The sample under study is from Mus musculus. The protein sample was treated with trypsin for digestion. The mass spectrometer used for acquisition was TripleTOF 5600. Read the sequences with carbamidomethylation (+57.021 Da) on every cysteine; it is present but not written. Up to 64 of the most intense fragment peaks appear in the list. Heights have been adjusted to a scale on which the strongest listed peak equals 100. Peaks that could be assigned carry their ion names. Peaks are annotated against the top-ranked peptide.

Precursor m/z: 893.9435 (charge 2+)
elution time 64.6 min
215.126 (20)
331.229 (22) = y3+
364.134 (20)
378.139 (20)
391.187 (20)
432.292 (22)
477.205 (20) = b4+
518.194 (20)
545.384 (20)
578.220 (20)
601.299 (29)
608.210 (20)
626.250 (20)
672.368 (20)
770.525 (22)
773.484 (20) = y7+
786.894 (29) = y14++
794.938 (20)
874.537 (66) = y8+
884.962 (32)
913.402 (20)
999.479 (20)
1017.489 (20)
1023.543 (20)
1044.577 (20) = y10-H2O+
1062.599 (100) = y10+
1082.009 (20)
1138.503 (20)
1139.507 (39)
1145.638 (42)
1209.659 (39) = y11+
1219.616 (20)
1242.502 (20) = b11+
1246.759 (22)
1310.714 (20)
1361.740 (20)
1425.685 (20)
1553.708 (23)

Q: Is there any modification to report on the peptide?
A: Yes, the following: oxidation on M6.

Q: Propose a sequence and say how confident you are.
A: VDFDTM[Oxidation]STTDLLTALK
Confidence: 0.99

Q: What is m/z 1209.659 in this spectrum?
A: The peak at m/z 1209.659 is assigned to y11+, which represents the last 11 residues (MSTTDLLTALK), charge 1+.

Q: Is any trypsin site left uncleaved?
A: It has none.

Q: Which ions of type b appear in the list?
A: b4 and b11.